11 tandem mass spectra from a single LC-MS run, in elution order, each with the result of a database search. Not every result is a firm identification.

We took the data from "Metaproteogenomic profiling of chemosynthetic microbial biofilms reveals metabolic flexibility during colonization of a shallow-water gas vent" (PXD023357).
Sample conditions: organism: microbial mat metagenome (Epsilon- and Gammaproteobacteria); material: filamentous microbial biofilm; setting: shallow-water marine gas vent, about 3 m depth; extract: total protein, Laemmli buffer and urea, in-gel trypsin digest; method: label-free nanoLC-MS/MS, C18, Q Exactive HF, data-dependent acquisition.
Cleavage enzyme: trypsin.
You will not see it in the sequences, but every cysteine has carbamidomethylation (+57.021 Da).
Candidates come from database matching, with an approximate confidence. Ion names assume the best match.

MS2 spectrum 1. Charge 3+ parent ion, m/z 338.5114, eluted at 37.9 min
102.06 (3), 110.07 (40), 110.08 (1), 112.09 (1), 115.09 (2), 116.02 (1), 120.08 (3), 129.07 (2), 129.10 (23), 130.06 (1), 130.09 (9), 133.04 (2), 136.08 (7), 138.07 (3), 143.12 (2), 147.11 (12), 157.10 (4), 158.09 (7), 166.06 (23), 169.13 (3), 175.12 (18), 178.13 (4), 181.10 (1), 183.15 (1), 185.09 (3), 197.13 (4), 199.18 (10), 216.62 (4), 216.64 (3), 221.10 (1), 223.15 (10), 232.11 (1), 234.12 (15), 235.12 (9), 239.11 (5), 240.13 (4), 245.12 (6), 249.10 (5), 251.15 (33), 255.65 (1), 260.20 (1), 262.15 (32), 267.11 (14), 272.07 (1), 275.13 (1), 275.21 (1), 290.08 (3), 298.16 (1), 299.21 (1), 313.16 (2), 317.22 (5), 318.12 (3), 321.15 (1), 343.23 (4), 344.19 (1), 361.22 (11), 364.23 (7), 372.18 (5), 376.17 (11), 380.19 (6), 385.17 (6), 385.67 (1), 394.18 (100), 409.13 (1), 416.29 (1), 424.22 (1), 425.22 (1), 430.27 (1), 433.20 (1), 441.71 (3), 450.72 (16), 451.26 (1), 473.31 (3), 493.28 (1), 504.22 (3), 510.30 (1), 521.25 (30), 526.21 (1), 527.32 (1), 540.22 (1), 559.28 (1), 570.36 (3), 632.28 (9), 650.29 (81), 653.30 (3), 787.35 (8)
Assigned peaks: no ion series assigned
Peptide call: not identified
Neutral mass: 1012.512 Da

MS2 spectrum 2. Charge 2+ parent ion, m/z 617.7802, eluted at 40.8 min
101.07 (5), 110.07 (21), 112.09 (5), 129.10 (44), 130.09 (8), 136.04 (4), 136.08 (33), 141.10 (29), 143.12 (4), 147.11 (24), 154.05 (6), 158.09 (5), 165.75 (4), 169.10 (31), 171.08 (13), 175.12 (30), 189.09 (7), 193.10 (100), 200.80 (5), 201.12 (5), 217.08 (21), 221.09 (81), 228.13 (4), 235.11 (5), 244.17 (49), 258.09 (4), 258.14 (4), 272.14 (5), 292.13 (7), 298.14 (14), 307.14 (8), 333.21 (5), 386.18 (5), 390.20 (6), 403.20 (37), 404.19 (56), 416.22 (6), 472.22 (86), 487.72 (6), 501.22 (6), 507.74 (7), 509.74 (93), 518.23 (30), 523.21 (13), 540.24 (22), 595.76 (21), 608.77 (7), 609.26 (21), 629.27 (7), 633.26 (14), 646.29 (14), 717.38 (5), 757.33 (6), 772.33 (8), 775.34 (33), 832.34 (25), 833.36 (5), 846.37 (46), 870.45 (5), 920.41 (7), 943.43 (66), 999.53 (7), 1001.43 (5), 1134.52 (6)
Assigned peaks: no ion series assigned
Peptide call: unknown
Neutral mass: 1233.546 Da

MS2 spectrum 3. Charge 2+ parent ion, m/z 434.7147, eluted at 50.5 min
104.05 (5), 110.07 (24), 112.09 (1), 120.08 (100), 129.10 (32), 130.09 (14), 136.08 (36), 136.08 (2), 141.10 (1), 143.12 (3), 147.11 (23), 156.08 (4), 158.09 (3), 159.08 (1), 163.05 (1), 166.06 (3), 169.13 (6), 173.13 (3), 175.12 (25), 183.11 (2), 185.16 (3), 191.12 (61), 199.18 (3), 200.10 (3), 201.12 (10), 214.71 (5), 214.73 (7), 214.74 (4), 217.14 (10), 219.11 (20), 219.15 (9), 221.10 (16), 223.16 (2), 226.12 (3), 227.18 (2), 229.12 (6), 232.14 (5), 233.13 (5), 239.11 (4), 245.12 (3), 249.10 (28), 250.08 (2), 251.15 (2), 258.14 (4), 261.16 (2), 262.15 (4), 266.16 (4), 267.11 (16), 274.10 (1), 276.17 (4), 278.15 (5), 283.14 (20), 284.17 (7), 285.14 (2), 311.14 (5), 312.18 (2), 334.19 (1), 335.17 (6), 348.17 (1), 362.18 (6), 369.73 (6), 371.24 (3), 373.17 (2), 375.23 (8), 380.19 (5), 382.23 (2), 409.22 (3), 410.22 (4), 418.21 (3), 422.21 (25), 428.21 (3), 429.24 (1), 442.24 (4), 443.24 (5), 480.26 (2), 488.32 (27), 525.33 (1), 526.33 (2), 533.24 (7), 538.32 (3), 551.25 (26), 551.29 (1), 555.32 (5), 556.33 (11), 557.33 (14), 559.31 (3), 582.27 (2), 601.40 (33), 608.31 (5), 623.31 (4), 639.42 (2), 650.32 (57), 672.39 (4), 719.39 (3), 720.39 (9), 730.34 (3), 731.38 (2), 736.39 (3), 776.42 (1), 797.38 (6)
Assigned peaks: y1 +K (147.11), y2 +M (278.15), y3 +G (335.17), y4 +S (422.21), y5 +E (551.25), y6 +V (650.32), y7 +F (797.38), b2 +AF (219.11), y1-18 (129.10), y1-17 (130.09), y5-18 (533.24), a2 (191.12), internal ESG (274.10), internal VESG (373.17), imm M (104.05), imm F (120.08)
Peptide call: AFVESGMK
Reliability: very high
Molecular formula: C38H61N9O12S | Error: -1.4 ppm | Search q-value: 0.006 | Neutral mass: 867.415 Da

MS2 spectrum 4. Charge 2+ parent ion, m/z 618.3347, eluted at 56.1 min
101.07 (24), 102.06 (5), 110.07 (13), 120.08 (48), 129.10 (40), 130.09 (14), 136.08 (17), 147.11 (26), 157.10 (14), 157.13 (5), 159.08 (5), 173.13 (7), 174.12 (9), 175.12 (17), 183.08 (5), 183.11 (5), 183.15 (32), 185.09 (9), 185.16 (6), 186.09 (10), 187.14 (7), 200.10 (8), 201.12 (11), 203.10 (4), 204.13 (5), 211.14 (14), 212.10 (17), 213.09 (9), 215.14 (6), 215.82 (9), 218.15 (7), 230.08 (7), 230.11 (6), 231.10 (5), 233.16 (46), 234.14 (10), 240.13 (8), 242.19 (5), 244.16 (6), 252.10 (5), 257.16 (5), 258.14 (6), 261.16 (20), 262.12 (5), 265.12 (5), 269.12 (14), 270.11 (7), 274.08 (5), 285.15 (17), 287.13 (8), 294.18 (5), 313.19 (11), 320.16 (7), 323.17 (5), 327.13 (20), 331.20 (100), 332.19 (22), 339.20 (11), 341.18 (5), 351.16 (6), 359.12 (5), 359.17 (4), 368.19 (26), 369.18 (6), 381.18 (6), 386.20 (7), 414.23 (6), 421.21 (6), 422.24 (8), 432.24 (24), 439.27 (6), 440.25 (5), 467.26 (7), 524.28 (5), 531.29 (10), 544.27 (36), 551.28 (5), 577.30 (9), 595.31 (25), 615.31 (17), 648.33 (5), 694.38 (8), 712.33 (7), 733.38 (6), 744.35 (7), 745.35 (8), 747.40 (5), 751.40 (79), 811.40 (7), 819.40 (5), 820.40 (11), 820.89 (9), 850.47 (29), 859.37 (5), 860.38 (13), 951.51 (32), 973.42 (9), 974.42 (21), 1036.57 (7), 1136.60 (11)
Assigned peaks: no ion series assigned
Peptide call: unassigned
Neutral mass: 1234.655 Da

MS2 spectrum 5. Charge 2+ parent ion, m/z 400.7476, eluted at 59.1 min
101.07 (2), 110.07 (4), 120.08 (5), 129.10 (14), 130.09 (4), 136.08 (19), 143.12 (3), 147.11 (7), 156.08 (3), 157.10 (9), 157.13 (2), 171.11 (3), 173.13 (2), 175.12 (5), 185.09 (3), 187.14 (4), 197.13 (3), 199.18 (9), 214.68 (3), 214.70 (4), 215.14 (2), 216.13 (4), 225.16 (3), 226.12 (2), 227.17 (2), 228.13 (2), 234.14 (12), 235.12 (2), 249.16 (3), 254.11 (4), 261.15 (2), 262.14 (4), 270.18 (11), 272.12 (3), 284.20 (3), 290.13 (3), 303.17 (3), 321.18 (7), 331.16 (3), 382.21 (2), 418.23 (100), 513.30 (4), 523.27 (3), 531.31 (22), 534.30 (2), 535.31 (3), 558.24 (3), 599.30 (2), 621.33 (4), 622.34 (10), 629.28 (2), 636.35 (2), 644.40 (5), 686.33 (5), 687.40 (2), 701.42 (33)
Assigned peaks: y1 +K (147.11), y2 +S (234.14), y3 +S (321.18), y4 +P (418.23), y5 +I (531.31), y6 +I (644.40), y7 +G (701.42), b2 +VG (157.10), b3 +I (270.18), y1-17 (130.09), y2-18 (216.13), y3-18 (303.17), y5-18 (513.30), a2 (129.10), internal GI-28 (143.12), internal GI (171.11), internal PS (185.09), internal II-28 (199.18), internal II (227.17), internal PSS-18 (254.11), internal PSS (272.12), internal GII (284.20)
Peptide call: VGIIPSSK
Reliability: very high
Molecular formula: C36H65N9O11 | Error: +0.4 ppm | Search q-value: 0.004 | Neutral mass: 799.481 Da

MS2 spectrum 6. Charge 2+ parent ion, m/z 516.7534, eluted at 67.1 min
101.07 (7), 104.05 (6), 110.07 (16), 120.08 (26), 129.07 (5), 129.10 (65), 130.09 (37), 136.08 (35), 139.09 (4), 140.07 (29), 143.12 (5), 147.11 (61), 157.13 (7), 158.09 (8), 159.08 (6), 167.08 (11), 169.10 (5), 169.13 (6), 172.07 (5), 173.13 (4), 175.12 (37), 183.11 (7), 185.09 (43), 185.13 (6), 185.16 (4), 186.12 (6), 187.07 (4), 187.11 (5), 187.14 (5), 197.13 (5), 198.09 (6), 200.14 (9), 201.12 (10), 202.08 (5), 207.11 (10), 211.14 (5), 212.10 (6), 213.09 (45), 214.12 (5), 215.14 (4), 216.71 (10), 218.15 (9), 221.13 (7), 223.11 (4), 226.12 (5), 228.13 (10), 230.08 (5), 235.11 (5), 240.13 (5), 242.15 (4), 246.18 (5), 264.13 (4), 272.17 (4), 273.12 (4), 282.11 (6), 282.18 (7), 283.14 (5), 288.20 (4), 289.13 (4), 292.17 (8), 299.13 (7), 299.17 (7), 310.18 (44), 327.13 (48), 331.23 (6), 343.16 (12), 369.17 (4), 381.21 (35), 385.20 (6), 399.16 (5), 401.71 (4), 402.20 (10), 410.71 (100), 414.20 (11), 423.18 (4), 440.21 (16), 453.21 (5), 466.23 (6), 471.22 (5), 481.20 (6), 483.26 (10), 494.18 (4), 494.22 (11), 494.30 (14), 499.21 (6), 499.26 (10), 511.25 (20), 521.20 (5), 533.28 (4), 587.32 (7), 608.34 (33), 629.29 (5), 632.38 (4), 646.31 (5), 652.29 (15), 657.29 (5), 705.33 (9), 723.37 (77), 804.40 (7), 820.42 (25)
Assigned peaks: no ion series assigned
Peptide call: unidentified
Neutral mass: 1031.492 Da

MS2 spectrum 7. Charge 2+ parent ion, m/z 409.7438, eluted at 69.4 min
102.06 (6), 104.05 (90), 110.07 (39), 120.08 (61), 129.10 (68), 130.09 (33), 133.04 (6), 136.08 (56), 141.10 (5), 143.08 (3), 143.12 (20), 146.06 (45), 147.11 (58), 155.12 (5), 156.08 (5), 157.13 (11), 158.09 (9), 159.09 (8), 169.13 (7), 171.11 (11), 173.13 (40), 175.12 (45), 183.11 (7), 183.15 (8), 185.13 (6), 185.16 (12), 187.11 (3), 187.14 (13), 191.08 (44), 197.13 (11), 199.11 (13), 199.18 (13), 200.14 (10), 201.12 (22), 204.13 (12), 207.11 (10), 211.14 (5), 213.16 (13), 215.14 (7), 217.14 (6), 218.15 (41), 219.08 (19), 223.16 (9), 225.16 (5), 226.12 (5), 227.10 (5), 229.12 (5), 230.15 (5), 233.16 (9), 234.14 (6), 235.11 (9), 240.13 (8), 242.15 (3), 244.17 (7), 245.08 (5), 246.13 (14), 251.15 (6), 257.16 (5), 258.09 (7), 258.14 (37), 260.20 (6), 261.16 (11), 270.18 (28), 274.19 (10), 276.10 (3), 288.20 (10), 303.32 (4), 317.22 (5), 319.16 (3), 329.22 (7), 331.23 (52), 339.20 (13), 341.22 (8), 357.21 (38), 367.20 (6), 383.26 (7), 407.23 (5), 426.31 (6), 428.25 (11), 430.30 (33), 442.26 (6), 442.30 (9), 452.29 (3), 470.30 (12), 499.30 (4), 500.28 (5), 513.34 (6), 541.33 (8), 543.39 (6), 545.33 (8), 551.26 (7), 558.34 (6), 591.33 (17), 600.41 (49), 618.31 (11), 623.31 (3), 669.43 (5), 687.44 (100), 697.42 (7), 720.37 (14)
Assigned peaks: y1 +K (147.11), y2 +A (218.15), y3 +L (331.23), y4 +V (430.30), y5 +I (543.39), y6 +G (600.41), y7 +S (687.44), b2 +MS (219.08), b3 +G (276.10), y1-18 (129.10), y1-17 (130.09), y2-18 (200.14), y2-17 (201.12), y7-18 (669.43), b3-18 (258.09), a2 (191.08), internal SGI-18 (240.13), internal SGI (258.14), internal GIV (270.18), internal SGIV (357.21), internal GIVL (383.26), imm M (104.05)
Peptide call: MSGIVLAK
Reliability: very high
Molecular formula: C36H67N9O10S | Error: -0.1 ppm | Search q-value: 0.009 | Neutral mass: 817.473 Da

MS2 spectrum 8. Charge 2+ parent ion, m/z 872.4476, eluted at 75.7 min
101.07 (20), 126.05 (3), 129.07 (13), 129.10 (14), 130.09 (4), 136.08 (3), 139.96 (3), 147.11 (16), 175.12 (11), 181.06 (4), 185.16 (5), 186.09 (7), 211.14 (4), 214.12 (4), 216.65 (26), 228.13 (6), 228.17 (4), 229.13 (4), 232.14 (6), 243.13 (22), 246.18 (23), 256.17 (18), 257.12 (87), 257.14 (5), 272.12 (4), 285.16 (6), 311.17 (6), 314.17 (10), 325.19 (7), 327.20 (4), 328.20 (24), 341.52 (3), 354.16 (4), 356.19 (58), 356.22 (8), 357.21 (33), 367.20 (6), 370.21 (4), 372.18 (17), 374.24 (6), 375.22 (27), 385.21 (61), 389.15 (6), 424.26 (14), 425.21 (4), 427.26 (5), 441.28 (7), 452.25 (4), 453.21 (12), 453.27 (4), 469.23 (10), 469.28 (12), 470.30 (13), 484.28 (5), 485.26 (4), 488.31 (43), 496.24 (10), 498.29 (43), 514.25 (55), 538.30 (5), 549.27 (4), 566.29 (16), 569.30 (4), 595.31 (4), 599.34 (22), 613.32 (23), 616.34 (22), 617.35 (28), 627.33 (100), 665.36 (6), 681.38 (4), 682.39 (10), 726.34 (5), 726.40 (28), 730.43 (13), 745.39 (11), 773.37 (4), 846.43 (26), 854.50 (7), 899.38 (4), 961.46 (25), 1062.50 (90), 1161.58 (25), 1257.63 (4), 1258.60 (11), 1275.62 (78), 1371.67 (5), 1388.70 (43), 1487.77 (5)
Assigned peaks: no ion series assigned
Peptide call: unknown
Neutral mass: 1742.881 Da

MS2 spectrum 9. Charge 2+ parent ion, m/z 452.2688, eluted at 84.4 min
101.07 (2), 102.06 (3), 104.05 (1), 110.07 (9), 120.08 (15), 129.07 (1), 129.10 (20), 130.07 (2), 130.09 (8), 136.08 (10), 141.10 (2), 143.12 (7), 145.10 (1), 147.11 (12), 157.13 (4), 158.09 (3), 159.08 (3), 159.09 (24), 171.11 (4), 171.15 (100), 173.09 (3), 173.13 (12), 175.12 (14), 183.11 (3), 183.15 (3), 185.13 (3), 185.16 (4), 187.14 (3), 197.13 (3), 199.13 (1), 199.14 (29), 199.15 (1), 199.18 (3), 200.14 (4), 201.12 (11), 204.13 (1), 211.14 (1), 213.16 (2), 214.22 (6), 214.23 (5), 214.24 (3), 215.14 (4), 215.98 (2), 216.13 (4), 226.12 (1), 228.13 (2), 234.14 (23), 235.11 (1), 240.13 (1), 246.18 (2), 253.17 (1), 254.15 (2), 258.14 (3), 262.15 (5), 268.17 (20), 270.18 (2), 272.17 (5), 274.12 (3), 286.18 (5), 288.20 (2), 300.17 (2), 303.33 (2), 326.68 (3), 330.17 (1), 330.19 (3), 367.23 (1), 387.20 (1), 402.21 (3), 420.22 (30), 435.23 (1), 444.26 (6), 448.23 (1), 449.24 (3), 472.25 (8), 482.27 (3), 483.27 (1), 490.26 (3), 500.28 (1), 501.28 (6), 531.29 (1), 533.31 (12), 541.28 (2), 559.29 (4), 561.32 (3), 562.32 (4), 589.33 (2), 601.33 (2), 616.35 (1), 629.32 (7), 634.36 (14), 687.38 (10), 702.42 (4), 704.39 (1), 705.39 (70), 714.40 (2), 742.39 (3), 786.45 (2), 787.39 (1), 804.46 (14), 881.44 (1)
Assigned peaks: no ion series assigned
Peptide call: none found
Neutral mass: 902.523 Da

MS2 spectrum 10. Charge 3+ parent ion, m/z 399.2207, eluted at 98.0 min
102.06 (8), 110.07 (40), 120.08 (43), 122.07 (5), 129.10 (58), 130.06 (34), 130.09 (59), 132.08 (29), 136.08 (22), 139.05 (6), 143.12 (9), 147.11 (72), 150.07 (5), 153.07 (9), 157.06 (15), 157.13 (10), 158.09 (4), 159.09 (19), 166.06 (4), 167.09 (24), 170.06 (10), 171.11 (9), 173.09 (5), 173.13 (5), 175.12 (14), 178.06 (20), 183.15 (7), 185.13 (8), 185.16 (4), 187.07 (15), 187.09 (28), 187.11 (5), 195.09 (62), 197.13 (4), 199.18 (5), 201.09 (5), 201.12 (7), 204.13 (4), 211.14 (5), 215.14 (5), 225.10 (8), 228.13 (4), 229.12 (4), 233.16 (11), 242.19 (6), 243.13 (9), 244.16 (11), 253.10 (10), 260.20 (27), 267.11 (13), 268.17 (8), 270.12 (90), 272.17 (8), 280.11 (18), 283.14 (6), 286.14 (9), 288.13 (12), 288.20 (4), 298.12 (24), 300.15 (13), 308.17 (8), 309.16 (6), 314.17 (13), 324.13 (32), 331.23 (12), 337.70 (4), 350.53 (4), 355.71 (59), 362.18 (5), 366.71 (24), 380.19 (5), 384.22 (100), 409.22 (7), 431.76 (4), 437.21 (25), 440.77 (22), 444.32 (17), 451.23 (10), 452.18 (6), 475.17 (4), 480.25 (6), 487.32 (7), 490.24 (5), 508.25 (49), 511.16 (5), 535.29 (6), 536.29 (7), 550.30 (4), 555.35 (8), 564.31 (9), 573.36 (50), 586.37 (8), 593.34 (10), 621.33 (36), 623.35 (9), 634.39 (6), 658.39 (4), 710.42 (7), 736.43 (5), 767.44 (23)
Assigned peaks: y1 +K (147.11), y2 +L (260.20), y3 +A (331.23), y4 +L (444.32), y5 +E (573.36), y6 +H (710.42), y6^2 (355.71), y7 +G (767.44), y7^2 (384.22), y8^2 +I (440.77), y1-18 (129.10), y1-17 (130.09), y2-18 (242.19), y5-18 (555.35), y8-18^2 (431.76), b2-18 (298.12), a1 (102.06), a2 (288.13), internal IGH (308.17), internal ELA (314.17), internal GHE (324.13), internal HEL-18 (362.18), internal HEL (380.19), internal IGHE (437.21), internal HELA (451.23), imm H (110.07), imm W (159.09)
Peptide call: EWIGHELALK
Reliability: very high
Molecular formula: C56H86N14O15 | Error: +0.5 ppm | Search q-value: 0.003 | Neutral mass: 1194.640 Da

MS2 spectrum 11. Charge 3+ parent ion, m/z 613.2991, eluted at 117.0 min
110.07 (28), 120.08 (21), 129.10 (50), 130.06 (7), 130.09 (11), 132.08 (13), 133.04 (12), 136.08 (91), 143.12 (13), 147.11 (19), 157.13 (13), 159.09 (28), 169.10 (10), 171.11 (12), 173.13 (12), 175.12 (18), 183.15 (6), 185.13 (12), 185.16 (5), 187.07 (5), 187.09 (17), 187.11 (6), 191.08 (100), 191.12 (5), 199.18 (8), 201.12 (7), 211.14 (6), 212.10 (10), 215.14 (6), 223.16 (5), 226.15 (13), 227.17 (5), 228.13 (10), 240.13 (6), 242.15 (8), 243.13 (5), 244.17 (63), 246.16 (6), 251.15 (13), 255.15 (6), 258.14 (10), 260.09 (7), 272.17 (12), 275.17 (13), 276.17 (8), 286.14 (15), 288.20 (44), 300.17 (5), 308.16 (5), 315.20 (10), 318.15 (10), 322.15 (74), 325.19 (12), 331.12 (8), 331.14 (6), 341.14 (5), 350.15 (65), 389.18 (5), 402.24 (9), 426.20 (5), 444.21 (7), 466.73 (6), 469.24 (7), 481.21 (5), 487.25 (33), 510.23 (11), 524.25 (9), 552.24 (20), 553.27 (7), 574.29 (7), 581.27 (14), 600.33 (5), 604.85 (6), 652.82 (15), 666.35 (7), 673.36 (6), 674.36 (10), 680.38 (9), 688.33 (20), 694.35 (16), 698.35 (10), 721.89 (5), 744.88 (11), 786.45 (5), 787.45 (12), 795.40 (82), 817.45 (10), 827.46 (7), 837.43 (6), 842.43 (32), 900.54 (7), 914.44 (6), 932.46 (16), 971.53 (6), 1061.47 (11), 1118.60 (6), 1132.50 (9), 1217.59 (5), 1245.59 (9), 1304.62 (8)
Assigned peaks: no ion series assigned
Peptide call: unknown
Neutral mass: 1836.875 Da